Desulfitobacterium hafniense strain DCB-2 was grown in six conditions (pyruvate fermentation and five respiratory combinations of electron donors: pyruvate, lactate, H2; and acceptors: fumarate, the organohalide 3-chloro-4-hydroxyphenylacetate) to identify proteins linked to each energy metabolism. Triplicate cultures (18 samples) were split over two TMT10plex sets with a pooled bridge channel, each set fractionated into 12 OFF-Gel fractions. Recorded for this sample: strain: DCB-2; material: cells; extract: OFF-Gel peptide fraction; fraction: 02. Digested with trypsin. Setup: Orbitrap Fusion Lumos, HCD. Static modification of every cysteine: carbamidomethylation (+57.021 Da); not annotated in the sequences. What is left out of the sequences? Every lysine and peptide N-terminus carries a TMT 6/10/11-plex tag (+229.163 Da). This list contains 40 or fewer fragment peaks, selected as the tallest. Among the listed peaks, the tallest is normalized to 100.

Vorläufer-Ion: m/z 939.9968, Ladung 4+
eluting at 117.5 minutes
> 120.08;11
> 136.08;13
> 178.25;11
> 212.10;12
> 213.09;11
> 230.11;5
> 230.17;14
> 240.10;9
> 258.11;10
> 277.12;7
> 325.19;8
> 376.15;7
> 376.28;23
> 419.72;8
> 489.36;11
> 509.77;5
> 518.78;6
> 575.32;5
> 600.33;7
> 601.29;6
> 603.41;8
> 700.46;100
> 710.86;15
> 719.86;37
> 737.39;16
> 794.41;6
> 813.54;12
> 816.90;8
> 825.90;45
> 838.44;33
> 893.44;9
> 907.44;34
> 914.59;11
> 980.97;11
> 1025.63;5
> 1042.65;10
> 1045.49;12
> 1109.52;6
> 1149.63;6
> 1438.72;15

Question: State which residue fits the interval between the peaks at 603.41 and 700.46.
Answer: Delta = 97.05; match: proline (P) (residue mass 97.05).

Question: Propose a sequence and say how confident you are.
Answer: {"ANQGHTPTLSSDPDYFEQEAALLQTLPNLK": "almost certain"}

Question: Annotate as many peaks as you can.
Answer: {"y1": 376.28, "y2": 489.36, "y3": 603.41, "y4": 700.46, "y5": 813.54, "y6": 914.59, "y7": 1042.65, "b4": 600.33, "b5": 737.39, "b6": 838.44, "b6++": 419.72, "b8++": 518.78, "b9": 1149.63, "b9++": 575.32, "b12": 1438.72, "b12++": 719.86, "b14++": 825.90, "b15++": 907.44, "b16++": 980.97, "b17++": 1045.49, "b18++": 1109.52, "y7-NH3": 1025.63, "b8-H2O++": 509.77, "b12-H2O++": 710.86, "b14-H2O++": 816.90, "int. PN": 212.10, "int. DP": 213.09, "int. QT": 230.11, "int. EQ-H2O": 240.10, "int. EQ": 258.11, "int. FE": 277.12, "int. LPN": 325.19, "int. PDY": 376.15, "int. PTLSSD": 601.29, "imm F": 120.08, "imm Y": 136.08, "intact tag": 230.17}

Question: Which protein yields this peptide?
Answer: Anaerobic ribonucleoside-triphosphate reductase (Dhaf_0351, B8G1P5), residues 280 to 309.

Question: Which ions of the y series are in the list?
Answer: y1, y2, y3, y4, y5, y6 and y7.